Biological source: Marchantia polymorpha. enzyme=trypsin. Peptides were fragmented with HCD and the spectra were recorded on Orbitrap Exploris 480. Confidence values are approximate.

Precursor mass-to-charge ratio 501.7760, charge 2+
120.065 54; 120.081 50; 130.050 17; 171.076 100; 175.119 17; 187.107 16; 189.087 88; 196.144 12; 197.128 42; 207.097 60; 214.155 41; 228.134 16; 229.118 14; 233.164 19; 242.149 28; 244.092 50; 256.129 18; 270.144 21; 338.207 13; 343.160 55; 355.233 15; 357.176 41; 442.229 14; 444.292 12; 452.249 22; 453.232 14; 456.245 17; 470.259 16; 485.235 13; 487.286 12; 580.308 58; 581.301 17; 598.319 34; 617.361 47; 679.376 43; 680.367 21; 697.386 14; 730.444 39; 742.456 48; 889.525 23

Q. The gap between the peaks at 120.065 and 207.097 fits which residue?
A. The distance between the peaks is 87.032, which fits the residue mass of serine (S), 87.032.

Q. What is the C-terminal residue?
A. It is threonine (T).

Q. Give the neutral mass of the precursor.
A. Result 1001.537 Da; calc: (m/z − 1.00728) × 2.

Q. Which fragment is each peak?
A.
m/z 120.065: y1
m/z 207.097: y2
m/z 242.149: b2
m/z 355.233: b3
m/z 470.259: b4
m/z 598.319: b5
m/z 697.386: b6
m/z 189.087: y2-H2O
m/z 338.207: b3-NH3
m/z 452.249: b4-H2O
m/z 453.232: b4-NH3
m/z 580.308: b5-H2O
m/z 679.376: b6-H2O
m/z 680.367: b6-NH3
m/z 214.155: a2
m/z 187.107: int. VS
m/z 228.134: int. QV
m/z 229.118: int. ID
m/z 244.092: int. DQ
m/z 343.160: int. DQV
m/z 357.176: int. IDQ
m/z 442.229: int. DQVV
m/z 456.245: int. IDQV

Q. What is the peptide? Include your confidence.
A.
  QLIDQVVST [high]

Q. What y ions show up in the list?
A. y1 and y2.